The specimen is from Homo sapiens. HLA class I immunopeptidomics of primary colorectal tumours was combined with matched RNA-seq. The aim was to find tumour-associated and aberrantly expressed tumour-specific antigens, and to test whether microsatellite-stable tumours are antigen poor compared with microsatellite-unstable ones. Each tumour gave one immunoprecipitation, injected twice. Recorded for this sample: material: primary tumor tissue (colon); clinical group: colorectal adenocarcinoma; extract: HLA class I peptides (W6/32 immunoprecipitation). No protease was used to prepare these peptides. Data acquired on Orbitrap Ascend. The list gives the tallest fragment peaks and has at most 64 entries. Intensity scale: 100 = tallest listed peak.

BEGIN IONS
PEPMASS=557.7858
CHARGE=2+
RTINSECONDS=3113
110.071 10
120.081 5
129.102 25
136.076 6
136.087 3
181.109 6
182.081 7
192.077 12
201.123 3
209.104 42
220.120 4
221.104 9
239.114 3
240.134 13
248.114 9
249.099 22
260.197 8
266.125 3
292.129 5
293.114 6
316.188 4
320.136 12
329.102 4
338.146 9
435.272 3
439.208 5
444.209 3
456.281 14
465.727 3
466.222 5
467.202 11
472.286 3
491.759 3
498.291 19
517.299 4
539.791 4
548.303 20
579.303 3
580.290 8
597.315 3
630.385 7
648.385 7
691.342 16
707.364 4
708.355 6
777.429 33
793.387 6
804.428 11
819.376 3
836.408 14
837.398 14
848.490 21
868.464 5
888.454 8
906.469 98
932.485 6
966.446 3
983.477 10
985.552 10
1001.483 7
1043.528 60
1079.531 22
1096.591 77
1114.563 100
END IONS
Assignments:
110.071  Imm-H
120.081  Imm-F
181.109  a2
209.104  b2
320.136  b3-H2O
338.146  b3
435.272  y3
648.385  y5
777.429  y6
819.376  b7-NH3
836.408  b7
888.454  y7-H2O
906.469  y7
966.446  b8-NH3
983.477  b8
1043.528  y8
1114.563  precursor
Match: AHEENVRFI, 99%
Mods: none
Formula: C49H75N15O15
Precursor mass error: +0.3 ppm
Intensity explained: 48%
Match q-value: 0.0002
Measured neutral mass: 1113.557 Da
Residues whose order the peaks leave open: N5-V6
Another precursor seems to contribute: QHAFIQEKI (2+, m/z 557.31): y2 260.197, b2 266.125, y4 517.299, b5 597.315, y5 630.385, y7 848.490, y8 985.552